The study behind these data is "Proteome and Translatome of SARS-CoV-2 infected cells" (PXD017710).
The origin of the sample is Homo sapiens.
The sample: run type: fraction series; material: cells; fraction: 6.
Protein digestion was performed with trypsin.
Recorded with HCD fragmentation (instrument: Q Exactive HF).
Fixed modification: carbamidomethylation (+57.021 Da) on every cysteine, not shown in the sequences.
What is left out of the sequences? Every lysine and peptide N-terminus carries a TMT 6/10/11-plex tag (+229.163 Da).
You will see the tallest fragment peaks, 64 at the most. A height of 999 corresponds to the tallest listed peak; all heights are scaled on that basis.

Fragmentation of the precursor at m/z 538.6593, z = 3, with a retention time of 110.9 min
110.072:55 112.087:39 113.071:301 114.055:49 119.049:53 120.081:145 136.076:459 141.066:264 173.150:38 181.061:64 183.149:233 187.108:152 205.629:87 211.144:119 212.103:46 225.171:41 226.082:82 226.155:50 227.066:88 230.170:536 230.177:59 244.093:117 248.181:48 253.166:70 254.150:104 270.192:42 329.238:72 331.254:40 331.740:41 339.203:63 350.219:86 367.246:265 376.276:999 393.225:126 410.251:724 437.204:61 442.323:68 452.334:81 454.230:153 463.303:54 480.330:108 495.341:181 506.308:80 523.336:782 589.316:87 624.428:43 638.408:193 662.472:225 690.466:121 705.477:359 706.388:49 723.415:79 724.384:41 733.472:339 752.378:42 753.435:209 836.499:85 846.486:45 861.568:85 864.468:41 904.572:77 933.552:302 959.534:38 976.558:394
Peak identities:
y1+ +K 376.28
y3+ +YV 638.41
b1+ +V 329.24
b3+ +PP 523.34
b5+ +PL 733.47
b7+ +DQ 976.56
y5-NH3+ 864.47
b7-NH3+ 959.53
a3+ 495.34
a5+ 705.48
int PLDQ 454.23
immonium Y 136.08
intact tag 230.17
ID: VPPPLDQYVK (0.80); else none of these (0.20)
Precursor neutral mass: 1612.956 Da